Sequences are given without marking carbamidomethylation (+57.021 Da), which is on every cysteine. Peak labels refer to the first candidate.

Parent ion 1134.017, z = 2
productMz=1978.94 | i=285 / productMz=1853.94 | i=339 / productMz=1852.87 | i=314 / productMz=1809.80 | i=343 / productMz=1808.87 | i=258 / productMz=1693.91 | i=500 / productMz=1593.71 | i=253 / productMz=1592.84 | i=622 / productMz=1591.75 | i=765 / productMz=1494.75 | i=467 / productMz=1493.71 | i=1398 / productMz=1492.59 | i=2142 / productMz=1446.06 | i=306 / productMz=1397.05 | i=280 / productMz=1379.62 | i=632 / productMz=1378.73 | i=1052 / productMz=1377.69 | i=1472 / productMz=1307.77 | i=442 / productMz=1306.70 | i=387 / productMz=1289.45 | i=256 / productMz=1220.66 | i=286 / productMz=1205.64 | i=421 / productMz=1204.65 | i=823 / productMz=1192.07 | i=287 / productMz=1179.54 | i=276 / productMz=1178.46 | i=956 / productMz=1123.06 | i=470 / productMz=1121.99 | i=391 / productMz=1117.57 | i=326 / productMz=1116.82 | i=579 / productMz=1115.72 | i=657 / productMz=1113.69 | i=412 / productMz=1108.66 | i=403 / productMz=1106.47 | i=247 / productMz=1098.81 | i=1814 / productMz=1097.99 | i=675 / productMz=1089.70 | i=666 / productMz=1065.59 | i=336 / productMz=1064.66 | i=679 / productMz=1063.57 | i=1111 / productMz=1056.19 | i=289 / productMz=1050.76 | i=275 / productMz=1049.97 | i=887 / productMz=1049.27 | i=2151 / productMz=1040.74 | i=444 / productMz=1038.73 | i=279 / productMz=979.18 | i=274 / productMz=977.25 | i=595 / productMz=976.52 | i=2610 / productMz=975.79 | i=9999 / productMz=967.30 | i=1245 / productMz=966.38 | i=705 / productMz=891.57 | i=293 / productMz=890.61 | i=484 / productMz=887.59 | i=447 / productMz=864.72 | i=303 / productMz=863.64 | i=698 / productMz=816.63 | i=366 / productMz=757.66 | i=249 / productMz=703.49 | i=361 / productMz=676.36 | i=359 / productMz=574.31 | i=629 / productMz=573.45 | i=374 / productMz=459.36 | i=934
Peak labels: y4 (459.36), y5 (574.31), b7 (676.36), y6 (703.49), y7 (816.63), b9 (890.61), b9 M+1 (891.57), y18++ (975.79), y8 (976.52), y19++ (1049.27), y9 (1063.57), y9 M+1 (1064.66), b11 (1089.70), y10 (1178.46), y10 M+1 (1179.54), b12 (1204.65), b12 M+1 (1205.64), y11 (1306.70), y12 (1377.69), y12 M+1 (1378.73), y13 (1492.59), y13 M+1 (1493.71), y14 (1591.75), y14 M+1 (1592.84), b16 (1693.91), b17 (1808.87), b17 M+1 (1809.80), y17 (1852.87), y17 M+1 (1853.94), b19 (1978.94)
Rank 1: LGFPGGFVDAQDSCLEDGLNR
Chance of being right: 0.90
Modifications: only the fixed ones
Formula: C97H147N27O34S
Theoretical neutral mass: 2266.0324 Da
Intensity explained: 67%
Protein match: U8 snoRNA-decapping enzyme (Nudt16, Q6P3D0)
Protein positions: 55-75
Organism: Mus musculus
Precursor neutral mass: 2266.019 Da
Order not fixed by the main ion series: L1-G2, G5-F7, G18-L19, N20-R21

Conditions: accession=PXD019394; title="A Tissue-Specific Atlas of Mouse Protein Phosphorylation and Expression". Source species: Mus musculus. Experimental condition: run type: fraction series; material: brain; extract: whole proteome, in-gel tryptic digest; fraction: 11. The sample was digested using trypsin. Fragmentation: CID; instrument: LTQ Orbitrap. Fragments were measured at unit resolution, so match them within 0.5 m/z.